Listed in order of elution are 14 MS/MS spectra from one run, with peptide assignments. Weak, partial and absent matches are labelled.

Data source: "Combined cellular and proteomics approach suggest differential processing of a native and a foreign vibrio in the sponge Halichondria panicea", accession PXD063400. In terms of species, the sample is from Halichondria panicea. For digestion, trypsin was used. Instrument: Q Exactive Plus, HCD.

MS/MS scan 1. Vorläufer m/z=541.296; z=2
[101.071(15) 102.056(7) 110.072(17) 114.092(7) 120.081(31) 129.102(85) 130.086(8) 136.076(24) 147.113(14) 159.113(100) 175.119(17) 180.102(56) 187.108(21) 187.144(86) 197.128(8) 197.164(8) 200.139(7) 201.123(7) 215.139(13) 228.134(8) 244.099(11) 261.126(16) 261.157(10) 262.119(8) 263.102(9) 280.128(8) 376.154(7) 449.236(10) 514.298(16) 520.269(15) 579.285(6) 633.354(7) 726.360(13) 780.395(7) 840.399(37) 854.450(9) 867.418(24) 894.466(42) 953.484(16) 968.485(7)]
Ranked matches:
1. SVGGFIASTNK as its M+1 isotope 0.90
Theoretical neutral mass: 1079.5611 Da | Stretches of unproven order: S1-V2, G3-F5, S8-T9
Peak assignments:
[101.071(15)(unassigned) 102.056(7)(unassigned) 110.072(17)(unassigned) 114.092(7)(unassigned) 120.081(31)(Imm-F) 129.102(85)(y1-H2O) 130.086(8)(y1-NH3) 136.076(24)(unassigned) 147.113(14)(y1) 159.113(100)(a2) 175.119(17)(unassigned) 180.102(56)(unassigned) 187.108(21)(b2) 187.144(86)(unassigned) 197.128(8)(unassigned) 197.164(8)(unassigned) 200.139(7)(unassigned) 201.123(7)(unassigned) 215.139(13)(unassigned) 228.134(8)(unassigned) 244.099(11)(unassigned) 261.126(16)(unassigned) 261.157(10)(y2) 262.119(8)(int. GGF) 263.102(9)(unassigned) 280.128(8)(unassigned) 376.154(7)(unassigned) 449.236(10)(y4) 514.298(16)(unassigned) 520.269(15)(y5) 579.285(6)(unassigned) 633.354(7)(y6) 726.360(13)(unassigned) 780.395(7)(unassigned) 840.399(37)(unassigned) 854.450(9)(unassigned) 867.418(24)(unassigned) 894.466(42)(y9) 953.484(16)(unassigned) 968.485(7)(unassigned)]

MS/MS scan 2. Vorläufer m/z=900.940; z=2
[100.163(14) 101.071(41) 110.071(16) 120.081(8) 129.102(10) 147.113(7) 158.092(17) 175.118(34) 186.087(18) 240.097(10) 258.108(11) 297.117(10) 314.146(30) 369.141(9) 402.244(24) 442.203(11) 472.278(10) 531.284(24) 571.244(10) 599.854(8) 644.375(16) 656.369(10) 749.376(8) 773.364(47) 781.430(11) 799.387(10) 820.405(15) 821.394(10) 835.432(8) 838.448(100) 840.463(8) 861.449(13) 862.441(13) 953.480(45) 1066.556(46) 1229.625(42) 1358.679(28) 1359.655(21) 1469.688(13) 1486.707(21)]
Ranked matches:
1. NAQQEYLDGHIEGAVR as its M+1 isotope 0.99
Theoretical neutral mass: 1798.8598 Da | Stretches of unproven order: N1-A2, G13-V15
Peak assignments:
[100.163(14)(unassigned) 101.071(41)(Imm-Q) 110.071(16)(Imm-H) 120.081(8)(unassigned) 129.102(10)(unassigned) 147.113(7)(unassigned) 158.092(17)(a2) 175.118(34)(y1) 186.087(18)(b2) 240.097(10)(int. QE-H2O) 258.108(11)(int. QE) 297.117(10)(b3-NH3) 314.146(30)(b3) 369.141(9)(unassigned) 402.244(24)(y4) 442.203(11)(b4) 472.278(10)(unassigned) 531.284(24)(y5) 571.244(10)(b5) 599.854(8)(unassigned) 644.375(16)(y6) 656.369(10)(unassigned) 749.376(8)(unassigned) 773.364(47)(unassigned) 781.430(11)(y7) 799.387(10)(y14-NH3++) 820.405(15)(unassigned) 821.394(10)(unassigned) 835.432(8)(unassigned) 838.448(100)(y8) 840.463(8)(unassigned) 861.449(13)(unassigned) 862.441(13)(unassigned) 953.480(45)(y9) 1066.556(46)(y10) 1229.625(42)(y11) 1358.679(28)(y12) 1359.655(21)(unassigned) 1469.688(13)(y13-NH3) 1486.707(21)(y13)]

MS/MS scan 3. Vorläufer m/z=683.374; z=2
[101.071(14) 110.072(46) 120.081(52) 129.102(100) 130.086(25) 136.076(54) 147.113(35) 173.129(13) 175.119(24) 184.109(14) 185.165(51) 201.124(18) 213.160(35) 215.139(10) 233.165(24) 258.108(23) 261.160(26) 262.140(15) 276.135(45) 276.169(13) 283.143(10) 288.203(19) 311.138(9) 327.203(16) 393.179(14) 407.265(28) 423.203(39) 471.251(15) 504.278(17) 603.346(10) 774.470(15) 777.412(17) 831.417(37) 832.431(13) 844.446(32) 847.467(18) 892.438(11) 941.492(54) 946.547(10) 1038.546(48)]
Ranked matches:
1. LVNPPPGTVIDDK as its M+1 isotope 0.98
Theoretical neutral mass: 1363.7347 Da | Stretches of unproven order: L1-V2, P6-D11
Peak assignments:
[101.071(14)(unassigned) 110.072(46)(unassigned) 120.081(52)(unassigned) 129.102(100)(y1-H2O) 130.086(25)(y1-NH3) 136.076(54)(unassigned) 147.113(35)(y1) 173.129(13)(unassigned) 175.119(24)(unassigned) 184.109(14)(unassigned) 185.165(51)(a2) 201.124(18)(unassigned) 213.160(35)(b2) 215.139(10)(unassigned) 233.165(24)(unassigned) 258.108(23)(unassigned) 261.160(26)(unassigned) 262.140(15)(y2) 276.135(45)(unassigned) 276.169(13)(unassigned) 283.143(10)(unassigned) 288.203(19)(unassigned) 311.138(9)(unassigned) 327.203(16)(b3) 393.179(14)(unassigned) 407.265(28)(unassigned) 423.203(39)(unassigned) 471.251(15)(y9++) 504.278(17)(b5-NH3) 603.346(10)(unassigned) 774.470(15)(unassigned) 777.412(17)(unassigned) 831.417(37)(unassigned) 832.431(13)(unassigned) 844.446(32)(y8) 847.467(18)(unassigned) 892.438(11)(unassigned) 941.492(54)(y9) 946.547(10)(unassigned) 1038.546(48)(y10)]

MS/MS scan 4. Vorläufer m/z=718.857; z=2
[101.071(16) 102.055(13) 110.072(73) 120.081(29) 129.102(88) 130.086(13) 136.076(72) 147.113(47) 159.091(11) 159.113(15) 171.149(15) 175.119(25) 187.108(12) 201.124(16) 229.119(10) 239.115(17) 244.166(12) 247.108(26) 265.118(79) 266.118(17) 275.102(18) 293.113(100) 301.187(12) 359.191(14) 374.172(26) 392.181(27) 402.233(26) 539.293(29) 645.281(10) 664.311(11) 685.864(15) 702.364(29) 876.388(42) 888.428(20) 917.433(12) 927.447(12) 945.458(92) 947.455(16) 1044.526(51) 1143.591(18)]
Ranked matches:
1. EYVVGWYHTGPK as its M+1 isotope 0.99
Theoretical neutral mass: 1434.6932 Da | Stretches of unproven order: E1-Y2, W6-Y7
Peak assignments:
[101.071(16)(unassigned) 102.055(13)(a1) 110.072(73)(Imm-H) 120.081(29)(unassigned) 129.102(88)(y1-H2O) 130.086(13)(y1-NH3) 136.076(72)(Imm-Y) 147.113(47)(y1) 159.091(11)(Imm-W) 159.113(15)(unassigned) 171.149(15)(unassigned) 175.119(25)(unassigned) 187.108(12)(unassigned) 201.124(16)(unassigned) 229.119(10)(unassigned) 239.115(17)(int. HT) 244.166(12)(y2) 247.108(26)(unassigned) 265.118(79)(a2) 266.118(17)(unassigned) 275.102(18)(b2-H2O) 293.113(100)(b2) 301.187(12)(y3) 359.191(14)(unassigned) 374.172(26)(b3-H2O) 392.181(27)(b3) 402.233(26)(y4) 539.293(29)(y5) 645.281(10)(unassigned) 664.311(11)(unassigned) 685.864(15)(unassigned) 702.364(29)(unassigned) 876.388(42)(unassigned) 888.428(20)(y7) 917.433(12)(unassigned) 927.447(12)(y8-H2O) 945.458(92)(y8) 947.455(16)(unassigned) 1044.526(51)(y9) 1143.591(18)(y10)]

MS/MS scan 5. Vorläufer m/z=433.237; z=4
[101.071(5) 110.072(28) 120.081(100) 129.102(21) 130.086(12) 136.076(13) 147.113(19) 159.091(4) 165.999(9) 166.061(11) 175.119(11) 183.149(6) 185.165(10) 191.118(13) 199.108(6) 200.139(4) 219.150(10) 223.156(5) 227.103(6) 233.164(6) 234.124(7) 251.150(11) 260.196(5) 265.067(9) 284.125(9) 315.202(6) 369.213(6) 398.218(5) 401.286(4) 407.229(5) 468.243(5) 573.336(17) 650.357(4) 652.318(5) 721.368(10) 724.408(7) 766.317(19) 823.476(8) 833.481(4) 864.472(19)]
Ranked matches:
1. AFIHPEGLPGRPYFK as its M+1 isotope 0.60
Peak assignments:
[101.071(5)(unassigned) 110.072(28)(Imm-H) 120.081(100)(Imm-F) 129.102(21)(y1-H2O) 130.086(12)(y1-NH3) 136.076(13)(Imm-Y) 147.113(19)(y1) 159.091(4)(unassigned) 165.999(9)(unassigned) 166.061(11)(unassigned) 175.119(11)(unassigned) 183.149(6)(unassigned) 185.165(10)(unassigned) 191.118(13)(a2) 199.108(6)(int. PE-CO) 200.139(4)(unassigned) 219.150(10)(unassigned) 223.156(5)(int. IH-CO) 227.103(6)(int. PE) 233.164(6)(unassigned) 234.124(7)(unassigned) 251.150(11)(int. IH) 260.196(5)(unassigned) 265.067(9)(unassigned) 284.125(9)(int. PEG) 315.202(6)(unassigned) 369.213(6)(unassigned) 398.218(5)(int. FIH) 401.286(4)(unassigned) 407.229(5)(unassigned) 468.243(5)(unassigned) 573.336(17)(unassigned) 650.357(4)(unassigned) 652.318(5)(unassigned) 721.368(10)(unassigned) 724.408(7)(unassigned) 766.317(19)(unassigned) 823.476(8)(unassigned) 833.481(4)(unassigned) 864.472(19)(y7)]

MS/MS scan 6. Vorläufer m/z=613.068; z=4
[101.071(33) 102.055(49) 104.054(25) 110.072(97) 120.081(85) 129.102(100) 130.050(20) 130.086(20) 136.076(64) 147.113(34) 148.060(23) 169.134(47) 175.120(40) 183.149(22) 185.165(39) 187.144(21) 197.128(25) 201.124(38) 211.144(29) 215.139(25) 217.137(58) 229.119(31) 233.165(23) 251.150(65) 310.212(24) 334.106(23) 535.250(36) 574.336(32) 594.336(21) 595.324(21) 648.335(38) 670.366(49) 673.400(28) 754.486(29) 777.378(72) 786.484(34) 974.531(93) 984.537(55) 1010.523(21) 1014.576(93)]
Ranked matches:
1. KQYDIEVSDLDQPMLVSRPSK as its M+1 isotope 0.90
Theoretical neutral mass: 2447.2366 Da | Stretches of unproven order: K1-D4, V7-Q12, P13-M14, S17-S20
Peak assignments:
[101.071(33)(Imm-Q) 102.055(49)(Imm-E) 104.054(25)(Imm-M) 110.072(97)(unassigned) 120.081(85)(b2-H2O++) 129.102(100)(y1-H2O) 130.050(20)(unassigned) 130.086(20)(y1-NH3) 136.076(64)(Imm-Y) 147.113(34)(y1) 148.060(23)(unassigned) 169.134(47)(unassigned) 175.120(40)(unassigned) 183.149(22)(unassigned) 185.165(39)(unassigned) 187.144(21)(unassigned) 197.128(25)(unassigned) 201.124(38)(unassigned) 211.144(29)(unassigned) 215.139(25)(unassigned) 217.137(58)(unassigned) 229.119(31)(unassigned) 233.165(23)(unassigned) 251.150(65)(unassigned) 310.212(24)(unassigned) 334.106(23)(unassigned) 535.250(36)(b4) 574.336(32)(y5) 594.336(21)(unassigned) 595.324(21)(unassigned) 648.335(38)(b5) 670.366(49)(unassigned) 673.400(28)(y6) 754.486(29)(unassigned) 777.378(72)(b6) 786.484(34)(y7) 974.531(93)(unassigned) 984.537(55)(unassigned) 1010.523(21)(unassigned) 1014.576(93)(y9)]

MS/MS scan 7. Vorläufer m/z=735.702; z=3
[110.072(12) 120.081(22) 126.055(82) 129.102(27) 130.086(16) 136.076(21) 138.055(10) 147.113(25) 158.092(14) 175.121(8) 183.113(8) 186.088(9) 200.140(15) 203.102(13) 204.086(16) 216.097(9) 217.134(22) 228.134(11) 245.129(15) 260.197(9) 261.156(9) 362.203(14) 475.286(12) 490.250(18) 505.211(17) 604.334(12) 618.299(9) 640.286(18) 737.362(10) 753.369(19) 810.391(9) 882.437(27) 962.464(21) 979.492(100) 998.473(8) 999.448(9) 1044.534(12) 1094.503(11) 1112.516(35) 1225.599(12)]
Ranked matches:
1. INSGHMIGSTNLPFMELTNK as its M+1 isotope 0.99
Theoretical neutral mass: 2203.0766 Da | Stretches of unproven order: I1-N2, S3-M6, S9-T10, F14-M15
Peak assignments:
[110.072(12)(Imm-H) 120.081(22)(Imm-F) 126.055(82)(unassigned) 129.102(27)(y1-H2O) 130.086(16)(y1-NH3) 136.076(21)(unassigned) 138.055(10)(unassigned) 147.113(25)(y1) 158.092(14)(unassigned) 175.121(8)(unassigned) 183.113(8)(unassigned) 186.088(9)(unassigned) 200.140(15)(a2) 203.102(13)(unassigned) 204.086(16)(unassigned) 216.097(9)(int. TN) 217.134(22)(int. PF-CO) 228.134(11)(b2) 245.129(15)(int. PF) 260.197(9)(unassigned) 261.156(9)(y2) 362.203(14)(y3) 475.286(12)(y4) 490.250(18)(y8++) 505.211(17)(int. PFME) 604.334(12)(y5) 618.299(9)(int. PFMEL) 640.286(18)(b6) 737.362(10)(unassigned) 753.369(19)(b7) 810.391(9)(b8) 882.437(27)(y7) 962.464(21)(y8-NH3) 979.492(100)(y8) 998.473(8)(b10) 999.448(9)(unassigned) 1044.534(12)(unassigned) 1094.503(11)(b11-H2O) 1112.516(35)(b11) 1225.599(12)(b12)]

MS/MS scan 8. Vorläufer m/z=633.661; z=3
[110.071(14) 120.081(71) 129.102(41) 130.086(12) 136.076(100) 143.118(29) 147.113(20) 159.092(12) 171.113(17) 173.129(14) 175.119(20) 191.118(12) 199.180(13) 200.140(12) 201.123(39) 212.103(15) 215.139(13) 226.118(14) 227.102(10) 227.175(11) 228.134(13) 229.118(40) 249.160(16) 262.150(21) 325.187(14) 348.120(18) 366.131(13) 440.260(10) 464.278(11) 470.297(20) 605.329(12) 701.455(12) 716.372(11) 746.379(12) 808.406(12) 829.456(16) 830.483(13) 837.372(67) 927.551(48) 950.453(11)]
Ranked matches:
1. DSYLILDKLPAEYDSR as its M+1 isotope 0.80
Peak assignments:
[110.071(14)(unassigned) 120.081(71)(unassigned) 129.102(41)(unassigned) 130.086(12)(unassigned) 136.076(100)(Imm-Y) 143.118(29)(unassigned) 147.113(20)(unassigned) 159.092(12)(unassigned) 171.113(17)(unassigned) 173.129(14)(unassigned) 175.119(20)(y1) 191.118(12)(unassigned) 199.180(13)(unassigned) 200.140(12)(unassigned) 201.123(39)(unassigned) 212.103(15)(unassigned) 215.139(13)(unassigned) 226.118(14)(unassigned) 227.102(10)(unassigned) 227.175(11)(unassigned) 228.134(13)(unassigned) 229.118(40)(unassigned) 249.160(16)(unassigned) 262.150(21)(y2) 325.187(14)(unassigned) 348.120(18)(b3-H2O) 366.131(13)(b3) 440.260(10)(unassigned) 464.278(11)(unassigned) 470.297(20)(int. ILDK) 605.329(12)(unassigned) 701.455(12)(unassigned) 716.372(11)(unassigned) 746.379(12)(unassigned) 808.406(12)(unassigned) 829.456(16)(unassigned) 830.483(13)(unassigned) 837.372(67)(y7) 927.551(48)(unassigned) 950.453(11)(y8)]

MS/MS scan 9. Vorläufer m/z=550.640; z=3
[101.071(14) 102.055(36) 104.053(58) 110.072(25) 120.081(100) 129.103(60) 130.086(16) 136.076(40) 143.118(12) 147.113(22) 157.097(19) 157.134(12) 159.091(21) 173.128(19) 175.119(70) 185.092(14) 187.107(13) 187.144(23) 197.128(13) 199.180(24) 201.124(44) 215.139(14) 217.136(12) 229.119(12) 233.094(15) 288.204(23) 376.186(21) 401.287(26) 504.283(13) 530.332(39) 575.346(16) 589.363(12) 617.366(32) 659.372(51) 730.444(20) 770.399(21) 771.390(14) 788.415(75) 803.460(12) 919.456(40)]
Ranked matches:
1. IKDFLLMEEELIR as its M+1 isotope 0.99
Theoretical neutral mass: 1647.8906 Da | Stretches of unproven order: I1-F4
Peak assignments:
[101.071(14)(unassigned) 102.055(36)(Imm-E) 104.053(58)(Imm-M) 110.072(25)(unassigned) 120.081(100)(Imm-F) 129.103(60)(unassigned) 130.086(16)(unassigned) 136.076(40)(unassigned) 143.118(12)(unassigned) 147.113(22)(unassigned) 157.097(19)(unassigned) 157.134(12)(unassigned) 159.091(21)(unassigned) 173.128(19)(unassigned) 175.119(70)(y1) 185.092(14)(unassigned) 187.107(13)(unassigned) 187.144(23)(unassigned) 197.128(13)(unassigned) 199.180(24)(unassigned) 201.124(44)(unassigned) 215.139(14)(unassigned) 217.136(12)(unassigned) 229.119(12)(unassigned) 233.094(15)(unassigned) 288.204(23)(y2) 376.186(21)(int. DFL) 401.287(26)(y3) 504.283(13)(b4) 530.332(39)(y4) 575.346(16)(unassigned) 589.363(12)(unassigned) 617.366(32)(b5) 659.372(51)(y5) 730.444(20)(b6) 770.399(21)(y6-H2O) 771.390(14)(y6-NH3) 788.415(75)(y6) 803.460(12)(unassigned) 919.456(40)(y7)]

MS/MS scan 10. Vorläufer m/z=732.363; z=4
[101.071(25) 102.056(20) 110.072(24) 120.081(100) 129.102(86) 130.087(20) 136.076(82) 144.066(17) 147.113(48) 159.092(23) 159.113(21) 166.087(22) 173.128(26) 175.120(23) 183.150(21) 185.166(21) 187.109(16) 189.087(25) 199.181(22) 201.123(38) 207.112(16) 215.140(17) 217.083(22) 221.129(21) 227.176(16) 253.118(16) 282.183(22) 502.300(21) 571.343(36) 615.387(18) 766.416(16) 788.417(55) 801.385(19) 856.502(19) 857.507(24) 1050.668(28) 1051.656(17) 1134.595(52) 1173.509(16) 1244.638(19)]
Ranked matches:
1. SVDRDVEEGADM[+15.9949]LMVKPGMAYLDIVR as its M+1 isotope 0.45
2. SVDRDVEEGADMLM[+15.9949]VKPGMAYLDIVR as its M+1 isotope 0.45
Same sequence; the site is what is uncertain.
Peak assignments (best match):
[101.071(25)(unassigned) 102.056(20)(Imm-E) 110.072(24)(unassigned) 120.081(100)(unassigned) 129.102(86)(unassigned) 130.087(20)(unassigned) 136.076(82)(Imm-Y) 144.066(17)(unassigned) 147.113(48)(unassigned) 159.092(23)(unassigned) 159.113(21)(a2) 166.087(22)(unassigned) 173.128(26)(unassigned) 175.120(23)(y1) 183.150(21)(unassigned) 185.166(21)(unassigned) 187.109(16)(b2) 189.087(25)(unassigned) 199.181(22)(unassigned) 201.123(38)(unassigned) 207.112(16)(unassigned) 215.140(17)(unassigned) 217.083(22)(unassigned) 221.129(21)(unassigned) 227.176(16)(unassigned) 253.118(16)(unassigned) 282.183(22)(unassigned) 502.300(21)(y4) 571.343(36)(unassigned) 615.387(18)(y5) 766.416(16)(unassigned) 788.417(55)(unassigned) 801.385(19)(b7) 856.502(19)(unassigned) 857.507(24)(unassigned) 1050.668(28)(unassigned) 1051.656(17)(unassigned) 1134.595(52)(y10) 1173.509(16)(b11) 1244.638(19)(unassigned)]

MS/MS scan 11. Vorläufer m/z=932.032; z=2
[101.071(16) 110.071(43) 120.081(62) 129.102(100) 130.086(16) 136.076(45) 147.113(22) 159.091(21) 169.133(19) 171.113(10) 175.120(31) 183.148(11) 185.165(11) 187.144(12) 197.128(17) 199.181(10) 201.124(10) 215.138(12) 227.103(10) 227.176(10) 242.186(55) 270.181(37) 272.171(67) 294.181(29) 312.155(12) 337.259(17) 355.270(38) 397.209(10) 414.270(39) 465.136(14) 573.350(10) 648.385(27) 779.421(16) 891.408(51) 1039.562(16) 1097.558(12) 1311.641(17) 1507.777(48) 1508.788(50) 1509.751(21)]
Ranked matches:
1. LKLPVDVNQELGYVFK as its M+1 isotope 0.90
Theoretical neutral mass: 1861.0349 Da | Stretches of unproven order: L1-K2, P4-V7, N8-V14
Peak assignments:
[101.071(16)(Imm-Q) 110.071(43)(unassigned) 120.081(62)(Imm-F) 129.102(100)(y1-H2O) 130.086(16)(y1-NH3) 136.076(45)(Imm-Y) 147.113(22)(y1) 159.091(21)(unassigned) 169.133(19)(unassigned) 171.113(10)(unassigned) 175.120(31)(unassigned) 183.148(11)(unassigned) 185.165(11)(unassigned) 187.144(12)(unassigned) 197.128(17)(unassigned) 199.181(10)(unassigned) 201.124(10)(unassigned) 215.138(12)(unassigned) 227.103(10)(unassigned) 227.176(10)(unassigned) 242.186(55)(b2) 270.181(37)(unassigned) 272.171(67)(unassigned) 294.181(29)(y2) 312.155(12)(int. PVD) 337.259(17)(b3-H2O) 355.270(38)(b3) 397.209(10)(unassigned) 414.270(39)(unassigned) 465.136(14)(unassigned) 573.350(10)(unassigned) 648.385(27)(unassigned) 779.421(16)(unassigned) 891.408(51)(unassigned) 1039.562(16)(unassigned) 1097.558(12)(y9) 1311.641(17)(unassigned) 1507.777(48)(y13) 1508.788(50)(y13 iso1) 1509.751(21)(unassigned)]

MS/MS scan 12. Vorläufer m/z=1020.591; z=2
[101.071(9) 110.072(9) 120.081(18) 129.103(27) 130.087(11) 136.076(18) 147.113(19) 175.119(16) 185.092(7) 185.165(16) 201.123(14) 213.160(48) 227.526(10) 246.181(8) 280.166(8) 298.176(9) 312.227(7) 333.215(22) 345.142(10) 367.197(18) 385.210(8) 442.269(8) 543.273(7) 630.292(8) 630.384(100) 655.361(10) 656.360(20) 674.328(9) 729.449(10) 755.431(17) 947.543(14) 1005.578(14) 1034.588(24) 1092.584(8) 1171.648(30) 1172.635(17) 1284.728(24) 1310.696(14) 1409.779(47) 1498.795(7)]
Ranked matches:
1. VLVTGADVLHSFAVPSLSVK as its M+1 isotope 0.99
Theoretical neutral mass: 2038.1463 Da | Stretches of unproven order: V1-L2, T4-D7, F12-A13, P15-L17
Peak assignments:
[101.071(9)(unassigned) 110.072(9)(Imm-H) 120.081(18)(Imm-F) 129.103(27)(y1-H2O) 130.087(11)(y1-NH3) 136.076(18)(unassigned) 147.113(19)(y1) 175.119(16)(unassigned) 185.092(7)(int. PS) 185.165(16)(a2) 201.123(14)(int. VT) 213.160(48)(b2) 227.526(10)(unassigned) 246.181(8)(y2) 280.166(8)(int. PSL-H2O) 298.176(9)(int. PSL) 312.227(7)(b3) 333.215(22)(y3) 345.142(10)(int. TGAD) 367.197(18)(unassigned) 385.210(8)(int. PSLS) 442.269(8)(unassigned) 543.273(7)(unassigned) 630.292(8)(unassigned) 630.384(100)(y6) 655.361(10)(unassigned) 656.360(20)(b7) 674.328(9)(unassigned) 729.449(10)(y7) 755.431(17)(b8) 947.543(14)(y9) 1005.578(14)(b10) 1034.588(24)(y10) 1092.584(8)(unassigned) 1171.648(30)(y11) 1172.635(17)(unassigned) 1284.728(24)(y12) 1310.696(14)(b13) 1409.779(47)(b14) 1498.795(7)(unassigned)]

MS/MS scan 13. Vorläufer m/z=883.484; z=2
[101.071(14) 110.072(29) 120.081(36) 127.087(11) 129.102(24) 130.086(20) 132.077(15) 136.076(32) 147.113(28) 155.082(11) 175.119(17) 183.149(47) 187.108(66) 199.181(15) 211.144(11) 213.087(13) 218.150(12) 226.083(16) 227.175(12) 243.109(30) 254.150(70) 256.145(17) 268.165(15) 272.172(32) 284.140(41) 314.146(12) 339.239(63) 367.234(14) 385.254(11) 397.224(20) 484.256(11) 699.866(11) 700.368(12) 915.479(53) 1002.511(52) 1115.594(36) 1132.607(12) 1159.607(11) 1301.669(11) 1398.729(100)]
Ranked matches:
1. VGPLPWLSPQTDDVIK as its M+1 isotope 0.90
Theoretical neutral mass: 1763.9458 Da | Stretches of unproven order: V1-P3, P9-I15
Peak assignments:
[101.071(14)(Imm-Q) 110.072(29)(unassigned) 120.081(36)(unassigned) 127.087(11)(int. GP-CO) 129.102(24)(a2) 130.086(20)(y1-NH3) 132.077(15)(unassigned) 136.076(32)(unassigned) 147.113(28)(y1) 155.082(11)(int. GP) 175.119(17)(unassigned) 183.149(47)(int. PL-CO) 187.108(66)(unassigned) 199.181(15)(unassigned) 211.144(11)(int. PL) 213.087(13)(unassigned) 218.150(12)(unassigned) 226.083(16)(unassigned) 227.175(12)(unassigned) 243.109(30)(unassigned) 254.150(70)(b3) 256.145(17)(int. PW-CO) 268.165(15)(int. GPL) 272.172(32)(unassigned) 284.140(41)(int. PW) 314.146(12)(unassigned) 339.239(63)(a4) 367.234(14)(b4) 385.254(11)(unassigned) 397.224(20)(int. LPW) 484.256(11)(int. PWLS) 699.866(11)(y12++) 700.368(12)(y12++ iso1) 915.479(53)(y8) 1002.511(52)(y9) 1115.594(36)(y10) 1132.607(12)(unassigned) 1159.607(11)(b11-NH3) 1301.669(11)(y11) 1398.729(100)(y12)]

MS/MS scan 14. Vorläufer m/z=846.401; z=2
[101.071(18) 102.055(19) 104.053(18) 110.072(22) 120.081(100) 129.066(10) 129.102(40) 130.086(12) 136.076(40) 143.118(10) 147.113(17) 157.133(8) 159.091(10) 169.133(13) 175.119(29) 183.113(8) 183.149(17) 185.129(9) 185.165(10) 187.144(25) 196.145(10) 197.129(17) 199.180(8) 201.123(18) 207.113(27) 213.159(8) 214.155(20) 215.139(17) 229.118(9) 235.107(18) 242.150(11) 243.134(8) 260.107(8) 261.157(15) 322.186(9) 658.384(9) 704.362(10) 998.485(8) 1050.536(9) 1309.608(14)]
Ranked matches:
1. SFFGGGDMSFGNLLNK as its M+1 isotope 0.85
Theoretical neutral mass: 1689.7821 Da | Stretches of unproven order: S1-F2, G4-F10, G11-L14
Peak assignments:
[101.071(18)(unassigned) 102.055(19)(unassigned) 104.053(18)(Imm-M) 110.072(22)(unassigned) 120.081(100)(Imm-F) 129.066(10)(unassigned) 129.102(40)(y1-H2O) 130.086(12)(y1-NH3) 136.076(40)(unassigned) 143.118(10)(unassigned) 147.113(17)(y1) 157.133(8)(unassigned) 159.091(10)(unassigned) 169.133(13)(unassigned) 175.119(29)(unassigned) 183.113(8)(unassigned) 183.149(17)(unassigned) 185.129(9)(unassigned) 185.165(10)(unassigned) 187.144(25)(unassigned) 196.145(10)(unassigned) 197.129(17)(unassigned) 199.180(8)(unassigned) 201.123(18)(unassigned) 207.113(27)(a2) 213.159(8)(unassigned) 214.155(20)(unassigned) 215.139(17)(unassigned) 229.118(9)(unassigned) 235.107(18)(b2) 242.150(11)(unassigned) 243.134(8)(unassigned) 260.107(8)(unassigned) 261.157(15)(y2) 322.186(9)(unassigned) 658.384(9)(y6) 704.362(10)(unassigned) 998.485(8)(unassigned) 1050.536(9)(unassigned) 1309.608(14)(y13)]